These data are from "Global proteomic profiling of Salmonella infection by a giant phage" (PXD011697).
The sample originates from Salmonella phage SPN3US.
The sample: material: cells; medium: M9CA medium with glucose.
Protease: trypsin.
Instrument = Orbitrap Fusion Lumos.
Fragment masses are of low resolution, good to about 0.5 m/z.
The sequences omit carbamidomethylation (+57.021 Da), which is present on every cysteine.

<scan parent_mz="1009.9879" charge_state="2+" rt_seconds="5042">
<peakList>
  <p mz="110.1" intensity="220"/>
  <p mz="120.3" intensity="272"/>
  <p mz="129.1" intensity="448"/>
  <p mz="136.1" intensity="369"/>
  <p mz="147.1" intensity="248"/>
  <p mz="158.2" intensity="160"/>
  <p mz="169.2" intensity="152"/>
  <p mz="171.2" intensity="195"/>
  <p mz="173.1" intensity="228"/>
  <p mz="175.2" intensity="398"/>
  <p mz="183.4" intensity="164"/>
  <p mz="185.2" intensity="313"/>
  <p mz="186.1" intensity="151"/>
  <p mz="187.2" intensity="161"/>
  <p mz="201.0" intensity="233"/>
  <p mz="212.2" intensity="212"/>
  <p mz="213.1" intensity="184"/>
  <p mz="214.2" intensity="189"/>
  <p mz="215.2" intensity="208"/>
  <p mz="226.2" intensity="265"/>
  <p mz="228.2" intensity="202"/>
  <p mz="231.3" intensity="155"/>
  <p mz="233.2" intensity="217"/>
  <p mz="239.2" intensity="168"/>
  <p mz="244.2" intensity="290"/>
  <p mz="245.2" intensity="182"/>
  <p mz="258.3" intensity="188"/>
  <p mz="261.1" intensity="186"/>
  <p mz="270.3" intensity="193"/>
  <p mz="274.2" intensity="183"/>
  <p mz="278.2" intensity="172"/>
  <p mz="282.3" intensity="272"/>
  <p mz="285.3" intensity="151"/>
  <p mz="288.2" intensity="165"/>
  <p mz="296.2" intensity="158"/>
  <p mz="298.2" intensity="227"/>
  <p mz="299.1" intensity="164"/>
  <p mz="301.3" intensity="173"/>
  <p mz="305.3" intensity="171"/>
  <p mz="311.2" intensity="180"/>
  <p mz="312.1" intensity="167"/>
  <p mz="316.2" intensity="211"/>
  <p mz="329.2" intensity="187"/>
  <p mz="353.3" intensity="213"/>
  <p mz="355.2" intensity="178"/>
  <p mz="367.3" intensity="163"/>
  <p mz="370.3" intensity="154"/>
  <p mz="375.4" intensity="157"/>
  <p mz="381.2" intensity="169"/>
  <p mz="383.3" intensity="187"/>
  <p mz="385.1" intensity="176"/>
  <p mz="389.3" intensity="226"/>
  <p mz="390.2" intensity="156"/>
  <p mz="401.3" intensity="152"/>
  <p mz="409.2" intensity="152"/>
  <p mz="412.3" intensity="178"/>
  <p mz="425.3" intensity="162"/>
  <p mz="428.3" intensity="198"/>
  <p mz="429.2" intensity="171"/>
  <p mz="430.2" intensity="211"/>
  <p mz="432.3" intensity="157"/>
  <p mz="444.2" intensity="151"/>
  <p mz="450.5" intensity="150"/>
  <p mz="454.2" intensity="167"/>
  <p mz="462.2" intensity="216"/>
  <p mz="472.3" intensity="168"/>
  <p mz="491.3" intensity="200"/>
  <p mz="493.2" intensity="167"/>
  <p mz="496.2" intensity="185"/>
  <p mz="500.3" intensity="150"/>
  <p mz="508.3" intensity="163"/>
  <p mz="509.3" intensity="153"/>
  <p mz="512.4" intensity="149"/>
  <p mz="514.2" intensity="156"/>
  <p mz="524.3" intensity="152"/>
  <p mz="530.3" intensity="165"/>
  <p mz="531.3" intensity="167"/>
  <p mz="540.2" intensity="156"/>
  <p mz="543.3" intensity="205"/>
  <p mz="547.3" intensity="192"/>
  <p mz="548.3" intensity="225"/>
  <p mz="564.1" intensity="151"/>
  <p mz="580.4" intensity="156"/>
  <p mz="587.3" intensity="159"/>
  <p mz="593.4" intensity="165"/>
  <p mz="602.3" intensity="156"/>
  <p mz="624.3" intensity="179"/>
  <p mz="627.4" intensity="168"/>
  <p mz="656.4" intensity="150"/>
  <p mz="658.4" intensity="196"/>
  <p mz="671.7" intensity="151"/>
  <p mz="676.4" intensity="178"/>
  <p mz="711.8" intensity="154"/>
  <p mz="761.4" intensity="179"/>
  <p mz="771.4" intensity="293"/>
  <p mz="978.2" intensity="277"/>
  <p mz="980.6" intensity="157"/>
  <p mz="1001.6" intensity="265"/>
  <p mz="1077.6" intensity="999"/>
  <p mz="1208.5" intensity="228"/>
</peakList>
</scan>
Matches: {"TTINYFAMPPSTFGAICK": "99%"}
Calculated mass: 2017.9642 Da
Backbone bonds with an ion: 9 of 17
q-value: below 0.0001
Precursor neutral mass: 2017.961 Da
Stretches of unproven order: T1-I3, F6-A7, P10-F13, A15-C17
Assignments:
| m/z | ion |
|---|---|
| 147.1 | y1 |
| 491.3 | y4 |
| 548.3 | y5 |
| 980.6 | y9 |
| 1077.6 | y10 |
| 1208.5 | y11 |
| 316.2 | b3 |
| 430.2 | b4 |
| 593.4 | b5 |
| 129.1 | y1-H2O |
| 531.3 | y5-NH3 |
| 185.2 | b2-H2O |
| 298.2 | b3-H2O |
| 412.3 | b4-H2O |
| 175.2 | a2 |
| 288.2 | a3 |
| 136.1 | imm. Y |